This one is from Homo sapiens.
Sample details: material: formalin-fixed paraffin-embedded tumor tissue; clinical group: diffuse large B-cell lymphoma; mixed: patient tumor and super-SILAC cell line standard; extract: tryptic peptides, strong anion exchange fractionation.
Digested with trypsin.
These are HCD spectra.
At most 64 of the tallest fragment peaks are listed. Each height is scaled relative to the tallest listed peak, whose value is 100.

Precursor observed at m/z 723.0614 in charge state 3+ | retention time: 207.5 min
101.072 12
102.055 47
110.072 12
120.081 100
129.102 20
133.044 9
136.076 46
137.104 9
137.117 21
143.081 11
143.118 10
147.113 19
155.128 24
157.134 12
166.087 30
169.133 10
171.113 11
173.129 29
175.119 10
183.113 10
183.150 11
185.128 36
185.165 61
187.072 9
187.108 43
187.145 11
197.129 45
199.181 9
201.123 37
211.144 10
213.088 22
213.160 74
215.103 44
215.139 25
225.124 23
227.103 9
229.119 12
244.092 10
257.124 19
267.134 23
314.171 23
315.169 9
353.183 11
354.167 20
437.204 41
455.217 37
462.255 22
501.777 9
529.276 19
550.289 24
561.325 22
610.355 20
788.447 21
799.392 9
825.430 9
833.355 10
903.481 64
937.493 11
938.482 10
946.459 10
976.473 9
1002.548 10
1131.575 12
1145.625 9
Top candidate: [Gln->pyro-Glu]-QIETLQQLVEVDGGIVSEVK
Posterior probability: 90%
Mods: cyclisation to pyroglutamate on the N-terminus
Calculated monoisotopic mass: 2166.1420 Da
From protein: Angiopoietin-related protein 2 (ANGPTL2, Q9UKU9)
Residues: 102-121
Species: Homo sapiens
Observed mass: 2166.162 Da
Order not shown by the fragments: Q1-I2, L5-L8, G13-I15, S17-V19
Explained peaks: immonium Q at 101.072; immonium E at 102.055; y1-H2O+ at 129.102; y1+ at 147.113; a2+ at 197.129; b2+ at 225.124; b3+ at 354.167; b4-H2O+ at 437.204; b4+ at 455.217; y4+ at 462.255; y10++ at 501.777; b5-H2O+ at 550.289; y5+ at 561.325; y8+ at 788.447; y9+ at 903.481; b8+ at 937.493; y10+ at 1002.548; y11+ at 1131.575